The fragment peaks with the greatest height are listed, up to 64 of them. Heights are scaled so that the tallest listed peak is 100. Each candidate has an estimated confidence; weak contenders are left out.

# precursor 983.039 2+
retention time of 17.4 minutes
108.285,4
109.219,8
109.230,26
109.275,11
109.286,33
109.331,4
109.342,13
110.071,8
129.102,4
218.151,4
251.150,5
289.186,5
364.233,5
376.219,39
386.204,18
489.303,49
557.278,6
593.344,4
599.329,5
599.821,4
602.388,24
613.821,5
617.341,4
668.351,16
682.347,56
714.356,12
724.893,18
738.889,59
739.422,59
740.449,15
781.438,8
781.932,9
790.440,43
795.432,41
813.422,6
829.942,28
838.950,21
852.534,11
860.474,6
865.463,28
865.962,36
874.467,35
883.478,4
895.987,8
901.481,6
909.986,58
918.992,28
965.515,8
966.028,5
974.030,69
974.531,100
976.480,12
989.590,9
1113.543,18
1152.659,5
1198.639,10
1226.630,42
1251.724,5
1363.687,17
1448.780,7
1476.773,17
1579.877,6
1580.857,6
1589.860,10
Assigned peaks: 218.151 is y2+, 289.186 is y3+, 376.219 is y4+, 489.303 is y5+, 602.388 is y6+, 852.534 is y8+, 989.590 is y9+, 1152.659 is y10+, 1251.724 is y11+, 1579.877 is y14+, 790.440 is y14++, 883.478 is y16++, 918.992 is y17++, 386.204 is b4+, 599.329 is b6+, 714.356 is b7+, 813.422 is b8+, 976.480 is b9+, 1113.543 is b10+, 557.278 is b10++, 1226.630 is b11+, 613.821 is b11++, 1363.687 is b12+, 682.347 is b12++, 1476.773 is b13+, 738.889 is b13++, 1589.860 is b14+, 795.432 is b14++, 838.950 is b15++, 874.467 is b16++, 909.986 is b17++, 129.102 is y1-H2O+, 781.438 is y14-H2O++, 781.932 is y14-NH3++, 829.942 is b15-H2O++, 865.463 is b16-H2O++, 865.962 is b16-NH3++, 901.481 is b17-NH3++, 1198.639 is a11+, 1448.780 is a13+, 974.030 is p-H2O++, 974.531 is p-NH3++, 251.150 is int. HI, 364.233 is int. IHI, 110.071 is imm(H)
Leading candidate: KAADGRDVYHIHIISAAK
Assignment confidence: high
Modified residues: none; Elemental formula: C87H141N27O25; Cleavages seen: 15 of 17; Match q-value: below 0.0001; From protein: Uncharacterized protein (Amuc_0513, B2UNY1); Taxon: Akkermansia muciniphila

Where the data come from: Species: Akkermansia muciniphila ATCC BAA-835. For digestion, trypsin was used. Run on Orbitrap Exploris 480, fragmented with HCD.